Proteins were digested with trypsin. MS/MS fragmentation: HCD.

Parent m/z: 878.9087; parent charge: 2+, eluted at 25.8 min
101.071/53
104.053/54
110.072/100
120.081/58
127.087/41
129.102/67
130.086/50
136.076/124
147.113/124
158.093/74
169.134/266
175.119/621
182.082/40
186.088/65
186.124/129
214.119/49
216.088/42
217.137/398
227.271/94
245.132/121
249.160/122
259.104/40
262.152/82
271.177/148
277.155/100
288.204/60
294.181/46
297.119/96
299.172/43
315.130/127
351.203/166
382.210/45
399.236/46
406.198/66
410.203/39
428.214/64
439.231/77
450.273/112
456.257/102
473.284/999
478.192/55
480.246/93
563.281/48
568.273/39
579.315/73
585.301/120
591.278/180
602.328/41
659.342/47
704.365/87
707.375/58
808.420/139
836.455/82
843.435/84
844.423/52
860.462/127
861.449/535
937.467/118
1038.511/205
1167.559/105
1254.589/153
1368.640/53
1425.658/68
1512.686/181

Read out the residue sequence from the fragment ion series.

The uncharged mass of the precursor at m/z 878.9087 (2+) is 1755.803 Da.

y ladder (C-terminus first), start = water + proton (19.018):
y1 147.113: +128.095 = K
y2 294.181: +147.068 = F
y3 351.203: +57.022 = G
y4 450.273: +99.070 = V
y5 579.315: +129.042 = E
y6 707.375: +128.060 = Q
y7 808.420: +101.045 = T
y8 937.467: +129.047 = E
y9 1038.511: +101.044 = T
y10 1167.559: +129.048 = E
y11 1254.589: +87.030 = S
y12 1368.640: +114.051 = N
y13 1425.658: +57.018 = G
y14 1512.686: +87.028 = S
From the last y ion to the intact peptide (MH+): 244.12 = a gap that fits F + P, or L/I + M (order open)

The steps fix [gap 244.12]SGNSETETQEVGFK, where a mass stands for residues that they leave open.

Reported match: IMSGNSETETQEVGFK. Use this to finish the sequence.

244.12 = IM (calculated 244.125)
Peptide mass: 1755.799 Da (calculated).

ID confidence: 0.99
Interpreted peaks: 101.071 -> imm(Q), 104.053 -> imm(M), 120.081 -> imm(F), 129.102 -> y_1-H2O, 130.086 -> y_1-NH3, 147.113 -> y_1, 217.137 -> a_2, 245.132 -> b_2, 259.104 -> internal-SGN, 277.155 -> y_2-NH3, 294.181 -> y_2, 351.203 -> y_3, 450.273 -> y_4, 579.315 -> y_5, 707.375 -> y_6, 808.420 -> y_7, 937.467 -> y_8, 1038.511 -> y_9, 1167.559 -> y_10, 1254.589 -> y_11, 1368.640 -> y_12, 1425.658 -> y_13, 1512.686 -> y_14